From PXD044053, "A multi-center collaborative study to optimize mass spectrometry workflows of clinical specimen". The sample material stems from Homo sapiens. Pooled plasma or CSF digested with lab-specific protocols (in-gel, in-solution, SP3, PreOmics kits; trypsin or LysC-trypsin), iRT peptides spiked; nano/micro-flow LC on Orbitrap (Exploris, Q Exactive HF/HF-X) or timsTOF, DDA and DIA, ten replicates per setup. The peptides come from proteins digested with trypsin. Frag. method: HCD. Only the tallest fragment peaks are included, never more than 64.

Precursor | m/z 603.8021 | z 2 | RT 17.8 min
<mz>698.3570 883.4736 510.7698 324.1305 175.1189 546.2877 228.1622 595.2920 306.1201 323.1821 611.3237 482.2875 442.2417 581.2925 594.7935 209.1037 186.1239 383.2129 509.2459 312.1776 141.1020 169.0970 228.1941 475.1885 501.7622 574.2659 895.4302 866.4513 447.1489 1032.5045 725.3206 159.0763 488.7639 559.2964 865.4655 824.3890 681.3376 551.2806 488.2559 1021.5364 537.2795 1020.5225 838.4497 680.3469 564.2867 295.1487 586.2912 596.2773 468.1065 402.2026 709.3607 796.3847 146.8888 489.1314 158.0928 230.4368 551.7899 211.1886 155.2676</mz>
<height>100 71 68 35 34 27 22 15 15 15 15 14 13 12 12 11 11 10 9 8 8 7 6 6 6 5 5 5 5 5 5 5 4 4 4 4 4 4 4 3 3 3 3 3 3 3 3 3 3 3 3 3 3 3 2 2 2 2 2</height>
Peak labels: 175.12 is y_1+ +R | 312.18 is y_2+ +H | 383.21 is y_3+ +A | 482.29 is y_4+ +V | 611.32 is y_5+ +E | 698.36 is y_6+ +S | 883.47 is y_7+ +K(cam) | 442.24 is y_7++ | 510.77 is y_8++ +H | 546.29 is y_9++ +A | 324.13 is b_3+ +DAH | 509.25 is b_4+ +K(cam) | 596.28 is b_5+ +S | 725.32 is b_6+ +E | 824.39 is b_7+ +V | 895.43 is b_8+ +A | 158.09 is y_1-NH3+ | 295.15 is y_2-NH3+ | 680.35 is y_6-H2O+ | 681.34 is y_6-NH3+ | 865.47 is y_7-H2O+ | 866.45 is y_7-NH3+ | 501.76 is y_8-H2O++ | 537.28 is y_9-H2O++ | 306.12 is b_3-H2O+ | 159.08 is a_2+ | 594.79 is precursor-H2O++ | 595.29 is precursor-NH3++ | 209.10 is AH internal | 323.18 is HK(cam) internal
Peptide candidates:
* DAHK(cam)SEVAHR - very likely, 90%
Modified residues: carbamidomethylation on K4
Monoisotopic mass: 1205.5901 Da
Intensity explained: 78%
Cleavages seen: 9 of 9
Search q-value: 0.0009
From protein: Albumin (ALB, P02768)
Residues: 25-34
Organism: Homo sapiens
Residues the ladder does not order: none